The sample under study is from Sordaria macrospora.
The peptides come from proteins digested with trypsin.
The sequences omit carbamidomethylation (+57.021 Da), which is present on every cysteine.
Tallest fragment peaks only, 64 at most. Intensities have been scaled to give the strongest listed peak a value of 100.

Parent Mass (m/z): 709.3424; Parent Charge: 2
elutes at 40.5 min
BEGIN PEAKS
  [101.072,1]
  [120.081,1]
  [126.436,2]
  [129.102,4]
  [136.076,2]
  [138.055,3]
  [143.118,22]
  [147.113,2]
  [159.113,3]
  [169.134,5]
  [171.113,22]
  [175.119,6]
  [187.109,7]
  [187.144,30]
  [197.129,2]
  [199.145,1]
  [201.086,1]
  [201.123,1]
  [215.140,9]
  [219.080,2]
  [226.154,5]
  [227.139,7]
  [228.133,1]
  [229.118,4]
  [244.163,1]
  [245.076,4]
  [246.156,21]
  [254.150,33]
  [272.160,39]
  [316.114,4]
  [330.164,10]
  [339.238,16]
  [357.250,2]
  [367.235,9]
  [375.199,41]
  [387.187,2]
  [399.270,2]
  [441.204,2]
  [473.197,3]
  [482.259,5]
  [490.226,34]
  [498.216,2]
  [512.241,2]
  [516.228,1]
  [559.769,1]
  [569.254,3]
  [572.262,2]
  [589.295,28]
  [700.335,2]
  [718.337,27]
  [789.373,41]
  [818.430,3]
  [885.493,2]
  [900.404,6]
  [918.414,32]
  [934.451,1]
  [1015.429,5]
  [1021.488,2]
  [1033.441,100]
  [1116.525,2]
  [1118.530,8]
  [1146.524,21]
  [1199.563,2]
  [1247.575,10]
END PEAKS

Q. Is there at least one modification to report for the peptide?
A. Modifications to report: none.

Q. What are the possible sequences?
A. AVTDLEGLGEEER
Probability: 85%
Close rivals: AVTDLEGLEGEER, probability 10%
The peaks leave doubt about the order of one residue pair.

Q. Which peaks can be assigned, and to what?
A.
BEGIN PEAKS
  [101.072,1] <?>
  [120.081,1] <?>
  [126.436,2] <?>
  [129.102,4] <?>
  [136.076,2] <?>
  [138.055,3] <?>
  [143.118,22] <a2>
  [147.113,2] <?>
  [159.113,3] <?>
  [169.134,5] <?>
  [171.113,22] <b2>
  [175.119,6] <y1>
  [187.109,7] <?>
  [187.144,30] <?>
  [197.129,2] <?>
  [199.145,1] <?>
  [201.086,1] <?>
  [201.123,1] <?>
  [215.140,9] <?>
  [219.080,2] <?>
  [226.154,5] <?>
  [227.139,7] <?>
  [228.133,1] <int. GLG>
  [229.118,4] <?>
  [244.163,1] <a3>
  [245.076,4] <?>
  [246.156,21] <?>
  [254.150,33] <b3-H2O>
  [272.160,39] <b3>
  [316.114,4] <int. GEE>
  [330.164,10] <int. TDL>
  [339.238,16] <?>
  [357.250,2] <?>
  [367.235,9] <?>
  [375.199,41] <?>
  [387.187,2] <b4>
  [399.270,2] <?>
  [441.204,2] <?>
  [473.197,3] <?>
  [482.259,5] <b5-H2O>
  [490.226,34] <?>
  [498.216,2] <?>
  [512.241,2] <?>
  [516.228,1] <?>
  [559.769,1] <?>
  [569.254,3] <?>
  [572.262,2] <?>
  [589.295,28] <?>
  [700.335,2] <p-H2O++>
  [718.337,27] <?>
  [789.373,41] <y7>
  [818.430,3] <?>
  [885.493,2] <?>
  [900.404,6] <y8-H2O>
  [918.414,32] <y8>
  [934.451,1] <?>
  [1015.429,5] <?>
  [1021.488,2] <?>
  [1033.441,100] <?>
  [1116.525,2] <?>
  [1118.530,8] <?>
  [1146.524,21] <y10>
  [1199.563,2] <?>
  [1247.575,10] <y11>
END PEAKS

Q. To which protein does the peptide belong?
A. Phosphatidate phosphatase APP1 catalytic domain-containing protein (SMACR_12113, A0A8S8ZXT8), residues 207 to 219.